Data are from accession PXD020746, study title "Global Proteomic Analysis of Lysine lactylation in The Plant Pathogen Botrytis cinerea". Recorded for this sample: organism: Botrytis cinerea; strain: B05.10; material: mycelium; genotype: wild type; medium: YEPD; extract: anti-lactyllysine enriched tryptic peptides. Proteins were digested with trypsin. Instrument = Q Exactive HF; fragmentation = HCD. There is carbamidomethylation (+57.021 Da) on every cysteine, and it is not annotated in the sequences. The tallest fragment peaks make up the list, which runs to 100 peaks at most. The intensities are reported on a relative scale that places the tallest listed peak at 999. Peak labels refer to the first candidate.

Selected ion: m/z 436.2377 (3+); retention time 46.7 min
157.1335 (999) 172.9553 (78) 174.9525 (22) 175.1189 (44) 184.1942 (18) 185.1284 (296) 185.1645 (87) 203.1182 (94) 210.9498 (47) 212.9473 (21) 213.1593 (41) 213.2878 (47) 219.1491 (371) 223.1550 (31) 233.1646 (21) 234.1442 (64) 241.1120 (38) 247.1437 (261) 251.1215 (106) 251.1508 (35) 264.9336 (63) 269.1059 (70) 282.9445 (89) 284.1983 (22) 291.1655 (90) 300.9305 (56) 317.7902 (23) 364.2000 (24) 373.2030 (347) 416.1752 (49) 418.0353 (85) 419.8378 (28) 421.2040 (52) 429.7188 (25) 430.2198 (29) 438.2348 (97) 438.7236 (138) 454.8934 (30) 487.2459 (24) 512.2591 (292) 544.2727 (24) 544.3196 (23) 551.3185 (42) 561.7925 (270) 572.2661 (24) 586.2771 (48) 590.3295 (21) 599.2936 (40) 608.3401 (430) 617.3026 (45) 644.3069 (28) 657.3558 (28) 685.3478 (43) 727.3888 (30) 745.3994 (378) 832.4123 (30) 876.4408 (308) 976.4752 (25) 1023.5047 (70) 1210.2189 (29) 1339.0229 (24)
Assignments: 234.1442 [y2 +SK], 291.1655 [y3 +G], 438.2348 [y4 +F], 551.3185 [y5 +L], 608.3401 [y6 +G], 745.3994 [y7 +H], 373.2030 [y7^2+], 876.4408 [y8 +M], 438.7236 [y8^2+], 1023.5047 [y9 +F], 512.2591 [y9^2+], 561.7925 [y10^2+ +V], 185.1284 [b2 +AI], 284.1983 [b3 +V], 421.2040 [y4-NH3], 590.3295 [y6-H2O], 727.3888 [y7-H2O], 364.2000 [y7-H2O^2+], 429.7188 [y8-H2O^2+], 157.1335 [a2], 185.1645 [IV-CO internal], 213.1593 [IV internal], 219.1491 [VF-CO internal], 241.1120 [MH-CO internal], 247.1437 [VF internal], 269.1059 [MH internal], 416.1752 [FMH internal]
Top candidate: AIVFMHGLFGSK (very high)
Mods: none
Elemental formula: C62H95N15O14S
Error: +0.7 ppm
Cleavages seen: 9 of 11
Precursor neutral mass: 1305.691 Da